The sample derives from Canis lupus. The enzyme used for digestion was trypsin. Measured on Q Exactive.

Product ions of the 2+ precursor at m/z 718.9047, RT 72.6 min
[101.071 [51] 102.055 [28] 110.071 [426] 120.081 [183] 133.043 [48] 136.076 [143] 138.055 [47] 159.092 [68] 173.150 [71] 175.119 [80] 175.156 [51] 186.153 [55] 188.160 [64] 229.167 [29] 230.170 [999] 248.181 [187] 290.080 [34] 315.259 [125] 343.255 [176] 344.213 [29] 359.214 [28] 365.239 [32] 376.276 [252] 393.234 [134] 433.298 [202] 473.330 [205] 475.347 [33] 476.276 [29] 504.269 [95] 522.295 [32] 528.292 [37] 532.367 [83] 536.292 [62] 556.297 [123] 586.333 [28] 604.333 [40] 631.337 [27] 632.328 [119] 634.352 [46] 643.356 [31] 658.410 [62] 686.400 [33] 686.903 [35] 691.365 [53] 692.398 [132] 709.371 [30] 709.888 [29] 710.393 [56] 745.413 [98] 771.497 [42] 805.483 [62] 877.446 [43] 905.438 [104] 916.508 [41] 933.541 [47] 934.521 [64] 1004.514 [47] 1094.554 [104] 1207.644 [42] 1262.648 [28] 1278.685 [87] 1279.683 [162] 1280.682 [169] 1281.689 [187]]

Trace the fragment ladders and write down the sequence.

With m/z 718.9047 and charge 2+, the precursor has a neutral mass of 1435.795 Da.

y fragments, read from the C-terminus, starting with one water and one proton (19.018):
y1 376.276: +357.258 = K(+229.16)
y2 433.298: +57.022 = G
y3 532.367: +99.069 = V
y4 692.398: +160.031 = C(+57.02)
y5 805.483: +113.085 = L/I
y6 934.521: +129.038 = perhaps E
y7 1094.554: +160.033 = C(+57.02)
Delta mass, final y ion to intact peptide (MH+): 342.25 = L/I with the terminal +229.16

b ladder from the N-terminus, baseline proton = 1.007:
b1 343.255: +342.248 = L/I with the terminal +229.16
b3 632.328: +289.073 = a mass that would fit C(+57.02) + E
b4 745.413: +113.085 = L/I
b5 905.438: +160.025 = C(+57.02)
b6 1004.514: +99.076 = V
From the last b ion to the whole peptide (MH+, less water): 414.28 = a mass that would fit G + K(+229.16)

Partial sequence: [TMT6plex]-LC[Carbamidomethyl][129.038 Da]LC[Carbamidomethyl]VGK[TMT6plex]. Leu and Ile weigh the same, so both are written L.

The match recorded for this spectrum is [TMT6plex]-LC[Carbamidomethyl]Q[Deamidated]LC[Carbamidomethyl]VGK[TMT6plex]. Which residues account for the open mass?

129.038 = Q[Deamidated] (calculated 129.043)
Calculated mass 1435.793 Da; observed 1435.795 Da.

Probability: 99%
Identified fragments: y1 +K[TMT6plex] = 376.28, y2 +G = 433.30, y3 +V = 532.37, y4 +C[Carbamidomethyl] = 692.40, y5 +L = 805.48, y6 +Q[Deamidated] = 934.52, y7 +C[Carbamidomethyl] = 1094.55, b1 +[TMT6plex]-L = 343.26, b3 +C[Carbamidomethyl]Q[Deamidated] = 632.33, b4 +L = 745.41, b5 +C[Carbamidomethyl] = 905.44, b6 +V = 1004.51, a1 = 315.26, a3 = 604.33, a5 = 877.45, precursor-NH3^2 = 710.39, Imm-C(cam) = 133.04, intact tag = 230.17